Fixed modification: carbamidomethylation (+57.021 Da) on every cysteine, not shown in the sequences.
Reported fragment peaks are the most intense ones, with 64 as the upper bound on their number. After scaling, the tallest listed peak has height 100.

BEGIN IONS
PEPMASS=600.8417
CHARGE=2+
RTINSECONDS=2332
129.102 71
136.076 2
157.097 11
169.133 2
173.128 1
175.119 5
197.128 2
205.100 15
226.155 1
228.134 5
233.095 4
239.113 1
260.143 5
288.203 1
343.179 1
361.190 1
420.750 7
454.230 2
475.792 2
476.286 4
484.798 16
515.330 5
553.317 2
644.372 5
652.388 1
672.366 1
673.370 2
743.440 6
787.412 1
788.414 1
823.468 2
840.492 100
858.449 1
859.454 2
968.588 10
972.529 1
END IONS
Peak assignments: 169.13 -> int. PV-CO | 175.12 -> y1+ | 197.13 -> int. PV | 205.10 -> a2+ | 226.16 -> int. KP | 228.13 -> int. QV | 233.10 -> b2+ | 260.14 -> int. MK | 288.20 -> y2+ | 343.18 -> b3-H2O+ | 361.19 -> b3+ | 420.75 -> y7++ | 454.23 -> int. PVEQ | 475.79 -> y8-H2O++ | 476.29 -> y8-NH3++ | 484.80 -> y8++ | 515.33 -> y4+ | 644.37 -> y5+ | 743.44 -> y6+ | 823.47 -> y7-NH3+ | 840.49 -> y7+ | 968.59 -> y8+
Suggested sequence: TMKPVEQVLR, 0.99
Chemical formula: C52H93N15O15S
Monoisotopic mass: 1199.6696 Da
Precursor error: -0.7 ppm
Protein match: non-chaperonin molecular chaperone ATPase (A0A0F7SXV6)

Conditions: The sample was taken from Phaffia rhodozyma. Experimental condition: strain: CBS 6938; material: cells; time: 12 h culture; extract: K-ε-GG ubiquitin remnant peptide enrichment. The digest was prepared with trypsin. Spectra were recorded on Q Exactive HF-X using HCD fragmentation.